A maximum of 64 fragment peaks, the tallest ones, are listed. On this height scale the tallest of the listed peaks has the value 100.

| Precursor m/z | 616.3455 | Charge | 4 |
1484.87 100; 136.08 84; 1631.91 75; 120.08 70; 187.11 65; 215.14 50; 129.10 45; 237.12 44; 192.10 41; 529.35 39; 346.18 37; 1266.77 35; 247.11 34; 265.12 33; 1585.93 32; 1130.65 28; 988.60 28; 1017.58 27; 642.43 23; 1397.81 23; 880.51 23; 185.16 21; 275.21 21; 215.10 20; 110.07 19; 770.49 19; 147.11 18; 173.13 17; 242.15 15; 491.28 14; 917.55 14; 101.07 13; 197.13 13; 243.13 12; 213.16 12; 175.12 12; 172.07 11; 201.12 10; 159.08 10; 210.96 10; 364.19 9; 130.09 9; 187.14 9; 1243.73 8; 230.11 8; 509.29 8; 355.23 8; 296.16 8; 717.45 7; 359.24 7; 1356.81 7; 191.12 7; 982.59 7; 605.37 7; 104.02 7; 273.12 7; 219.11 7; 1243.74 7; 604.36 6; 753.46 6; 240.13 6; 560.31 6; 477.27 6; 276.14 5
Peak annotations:
m/z 136.08: immonium Y
m/z 215.14: internal-LT
m/z 129.10: y1-H2O
m/z 237.12: a2
m/z 346.18: b3-H2O
m/z 247.11: b2-H2O
m/z 265.12: b2
m/z 1585.93: y14
m/z 1130.65: y9
m/z 1017.58: y8
m/z 880.51: y7
m/z 185.16: internal-VL-CO
m/z 275.21: y2
m/z 110.07: immonium H
m/z 147.11: y1
m/z 173.13: internal-TV-CO
m/z 242.15: internal-GAL
m/z 491.28: y4
m/z 101.07: immonium Q
m/z 197.13: internal-LT-H2O
m/z 213.16: internal-VL
m/z 172.07: internal-GN
m/z 201.12: internal-TV
m/z 159.08: internal-TG
m/z 364.19: b3
m/z 130.09: y1-NH3
m/z 187.14: internal-LT-CO
m/z 230.11: internal-QT
m/z 509.29: y8++
m/z 355.23: internal-GALL
m/z 717.45: y6
m/z 273.12: internal-TGN
m/z 1243.74: y10
m/z 604.36: y5
m/z 560.31: b5-H2O
m/z 477.27: b4
Proposed sequence: YTVLTGNQTGALLLHYLLSEKK
Est. probability: 0.99
Molecular formula: C113H184N28O33 | Calculated monoisotopic mass: 2461.3581 Da | Backbone bonds with an ion: 13 of 21 | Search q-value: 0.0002 | Protein: Phosphoglucomutase (pgcA, P18159) | Taxon: Bacillus subtilis | Observed mass: 2461.353 Da

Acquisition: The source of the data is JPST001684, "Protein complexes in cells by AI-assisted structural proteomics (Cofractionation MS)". The origin of the sample is Bacillus subtilis subsp. subtilis str. 168. Recorded for this sample: strain: 168. The protein sample was treated with trypsin for digestion. Source instrument: Q Exactive.